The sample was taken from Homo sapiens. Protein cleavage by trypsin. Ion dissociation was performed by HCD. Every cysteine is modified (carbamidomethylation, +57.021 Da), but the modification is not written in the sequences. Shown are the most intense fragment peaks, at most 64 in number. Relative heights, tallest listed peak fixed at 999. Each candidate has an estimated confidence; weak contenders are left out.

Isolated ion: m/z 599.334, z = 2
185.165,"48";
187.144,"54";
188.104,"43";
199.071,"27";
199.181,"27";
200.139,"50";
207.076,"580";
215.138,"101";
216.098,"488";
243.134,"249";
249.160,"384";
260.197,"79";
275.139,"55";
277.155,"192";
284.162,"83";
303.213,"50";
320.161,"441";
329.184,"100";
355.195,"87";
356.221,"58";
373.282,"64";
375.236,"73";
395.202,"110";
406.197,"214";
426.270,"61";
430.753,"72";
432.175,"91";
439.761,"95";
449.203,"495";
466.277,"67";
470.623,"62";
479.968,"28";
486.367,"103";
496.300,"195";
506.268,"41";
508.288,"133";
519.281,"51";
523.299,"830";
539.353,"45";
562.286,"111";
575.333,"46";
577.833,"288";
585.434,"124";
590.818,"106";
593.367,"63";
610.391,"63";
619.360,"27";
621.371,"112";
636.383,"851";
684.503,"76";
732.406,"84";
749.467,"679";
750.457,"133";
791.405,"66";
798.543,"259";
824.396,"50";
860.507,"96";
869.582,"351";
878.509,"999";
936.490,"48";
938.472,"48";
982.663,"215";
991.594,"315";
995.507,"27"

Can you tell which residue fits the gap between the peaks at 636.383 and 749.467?
Peak-to-peak difference 113.084; matches leucine or isoleucine (L/I), residue mass 113.084.

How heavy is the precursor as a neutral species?
First m/z − 1.00728, then × 2: 1196.653 Da.

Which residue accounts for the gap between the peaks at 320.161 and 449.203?
Delta = 129.042; match: glutamate (E) (residue mass 129.043).

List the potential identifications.
(carb)-YLELLGYRK (0.99)

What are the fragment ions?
[(207.076, "b1"), (215.138, "int LE-CO"), (243.134, "int LE"), (303.213, "y2"), (320.161, "b2"), (356.221, "int LEL"), (375.236, "y6++"), (430.753, "y7-H2O++"), (439.761, "y7++"), (449.203, "b3"), (466.277, "y3"), (496.300, "y8++"), (506.268, "y4-NH3"), (523.299, "y4"), (562.286, "b4"), (590.818, "prec-NH3++"), (619.360, "y5-NH3"), (636.383, "y5"), (749.467, "y6"), (860.507, "y7-H2O"), (878.509, "y7"), (991.594, "y8")]